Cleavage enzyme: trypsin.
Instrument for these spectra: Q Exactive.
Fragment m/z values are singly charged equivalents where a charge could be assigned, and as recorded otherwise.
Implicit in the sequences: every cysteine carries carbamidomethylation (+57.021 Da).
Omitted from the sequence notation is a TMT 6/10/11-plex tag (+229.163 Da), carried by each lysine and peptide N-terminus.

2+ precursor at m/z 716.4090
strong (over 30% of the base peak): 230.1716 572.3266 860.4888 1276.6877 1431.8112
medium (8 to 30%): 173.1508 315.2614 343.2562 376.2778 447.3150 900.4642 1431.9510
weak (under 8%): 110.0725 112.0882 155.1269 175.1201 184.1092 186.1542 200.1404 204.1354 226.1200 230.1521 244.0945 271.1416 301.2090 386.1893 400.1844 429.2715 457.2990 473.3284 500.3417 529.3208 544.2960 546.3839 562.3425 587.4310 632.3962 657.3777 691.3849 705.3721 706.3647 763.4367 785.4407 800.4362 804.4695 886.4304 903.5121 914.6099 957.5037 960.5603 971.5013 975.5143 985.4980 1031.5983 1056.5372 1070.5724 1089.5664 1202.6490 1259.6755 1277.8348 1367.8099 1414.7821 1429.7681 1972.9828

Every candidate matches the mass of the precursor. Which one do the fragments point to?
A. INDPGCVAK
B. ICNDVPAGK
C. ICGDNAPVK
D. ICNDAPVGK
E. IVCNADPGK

A (INDPGCVAK).

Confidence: highly likely, 90%
Assigned peaks: 376.28 y1; 447.32 y2; 546.38 y3; 763.44 y5; 860.49 y6; 975.51 y7; 1089.57 y8; 343.26 b1; 457.30 b2; 572.33 b3; 886.43 b6; 985.50 b7; 1056.54 b8; 957.50 y7-H2O; 315.26 a1; 1431.81 p; 230.17 cleaved tag